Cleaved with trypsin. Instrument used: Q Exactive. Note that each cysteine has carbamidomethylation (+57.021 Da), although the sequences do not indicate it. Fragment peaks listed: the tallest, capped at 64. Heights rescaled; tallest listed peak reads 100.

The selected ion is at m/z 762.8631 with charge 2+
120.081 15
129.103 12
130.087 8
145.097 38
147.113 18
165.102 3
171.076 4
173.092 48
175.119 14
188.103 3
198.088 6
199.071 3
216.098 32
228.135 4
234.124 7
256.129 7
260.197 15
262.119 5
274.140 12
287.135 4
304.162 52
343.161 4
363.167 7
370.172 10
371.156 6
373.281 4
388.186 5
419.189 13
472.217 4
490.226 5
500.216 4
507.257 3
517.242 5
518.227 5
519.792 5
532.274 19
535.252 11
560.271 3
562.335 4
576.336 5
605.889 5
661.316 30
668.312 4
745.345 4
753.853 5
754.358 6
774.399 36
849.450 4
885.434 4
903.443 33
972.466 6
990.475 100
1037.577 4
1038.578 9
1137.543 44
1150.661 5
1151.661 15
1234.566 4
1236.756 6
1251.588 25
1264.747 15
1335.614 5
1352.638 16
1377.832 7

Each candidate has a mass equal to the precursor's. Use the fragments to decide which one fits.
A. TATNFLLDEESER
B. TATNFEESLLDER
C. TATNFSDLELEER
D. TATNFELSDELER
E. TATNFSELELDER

TATNFSELELDER, listed as E. Series b and y, matched ions: 10 for A, 12 for B, 11 for C, 11 for D and 15 for E.

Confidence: confident
Assignments:
y8: 990.475
y2: 304.162
b2: 173.092
y9: 1137.543
a2: 145.097
y6: 774.399
y7: 903.443
int(TN): 216.098
y5: 661.316
y10: 1251.588
y4: 532.274
y11: 1352.638
imm(F): 120.081
y1: 175.119
y3: 419.189
b3: 274.140
b5: 535.252
b4-H2O: 370.172
b3-H2O: 256.129
int(NF-CO): 234.124
int(TNF): 363.167
int(TN-H2O): 198.088
precursor-H2O(2+) iso1: 754.358
b4-NH3: 371.156
y8-H2O: 972.466
b4: 388.186
b5-NH3: 518.227
int(NF): 262.119
y11-NH3: 1335.614
b5-H2O: 517.242
precursor-H2O(2+): 753.853
y7-H2O: 885.434
y2-NH3: 287.135
y10-NH3: 1234.566
y11-NH3(2+): 668.312
int(TN-CO): 188.103
a5: 507.257
y9-H2O(2+): 560.271